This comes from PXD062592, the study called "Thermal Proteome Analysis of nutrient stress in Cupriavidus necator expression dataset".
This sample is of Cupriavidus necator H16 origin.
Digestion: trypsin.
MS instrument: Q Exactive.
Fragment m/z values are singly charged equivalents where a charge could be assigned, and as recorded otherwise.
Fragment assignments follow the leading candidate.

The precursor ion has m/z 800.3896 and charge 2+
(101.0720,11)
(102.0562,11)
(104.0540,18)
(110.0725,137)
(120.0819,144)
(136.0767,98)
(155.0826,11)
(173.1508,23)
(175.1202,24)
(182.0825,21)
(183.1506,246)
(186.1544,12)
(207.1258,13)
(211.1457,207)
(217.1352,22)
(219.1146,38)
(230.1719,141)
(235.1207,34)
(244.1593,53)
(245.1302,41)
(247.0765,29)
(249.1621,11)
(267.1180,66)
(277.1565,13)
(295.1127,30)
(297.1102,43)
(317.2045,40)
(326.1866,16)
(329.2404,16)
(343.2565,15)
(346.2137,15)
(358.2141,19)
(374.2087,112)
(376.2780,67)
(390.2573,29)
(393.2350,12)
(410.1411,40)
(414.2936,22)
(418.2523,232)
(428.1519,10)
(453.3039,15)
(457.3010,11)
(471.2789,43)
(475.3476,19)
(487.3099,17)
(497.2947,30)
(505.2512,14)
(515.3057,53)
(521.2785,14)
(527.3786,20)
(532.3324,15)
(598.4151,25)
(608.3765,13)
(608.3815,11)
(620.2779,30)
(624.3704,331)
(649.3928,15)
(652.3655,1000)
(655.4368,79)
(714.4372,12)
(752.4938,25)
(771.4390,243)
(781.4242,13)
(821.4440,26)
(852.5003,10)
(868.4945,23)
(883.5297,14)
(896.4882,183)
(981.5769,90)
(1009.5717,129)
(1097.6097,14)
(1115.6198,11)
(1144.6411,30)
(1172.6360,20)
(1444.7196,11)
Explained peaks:
| m/z | ion |
|---|---|
| 104.0540 | Imm-M |
| 110.0725 | Imm-H |
| 120.0819 | Imm-F |
| 136.0767 | Imm-Y |
| 182.0825 | y1 |
| 183.1506 | internal-PI-CO |
| 207.1258 | internal-PH-CO |
| 211.1457 | internal-PI |
| 217.1352 | internal-FP-CO |
| 230.1719 | tag ion |
| 235.1207 | internal-PH |
| 245.1302 | internal-FP |
| 247.0765 | internal-MD |
| 249.1621 | internal-IY-CO |
| 267.1180 | internal-YM-CO |
| 277.1565 | internal-IY |
| 295.1127 | internal-YM |
| 297.1102 | y2 |
| 317.2045 | b1 |
| 358.2141 | internal-FPI |
| 374.2087 | internal-PIY |
| 390.2573 | a2 |
| 410.1411 | y3-H2O |
| 418.2523 | b2 |
| 428.1519 | y3 |
| 487.3099 | a3 |
| 497.2947 | b3-H2O |
| 505.2512 | internal-PIYM |
| 515.3057 | b3 |
| 521.2785 | internal-FPIY |
| 620.2779 | internal-PIYMD |
| 624.3704 | a4 |
| 652.3655 | b4 |
| 781.4242 | b5-H2O |
| 868.4945 | a6 |
| 896.4882 | b6 |
| 981.5769 | a7 |
| 1009.5717 | b7 |
| 1144.6411 | a8 |
| 1172.6360 | b8 |
Candidate: (+229.16)-STPHFPIYMDY, confident
PTMs: a TMT 6/10/11-plex tag on the N-terminus
Precursor mass error: +0.3 ppm
Intensity explained: 79%
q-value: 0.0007
Organism: Cupriavidus necator
Precursor neutral mass: 1598.765 Da
Peptide ends: one end was not made by the enzyme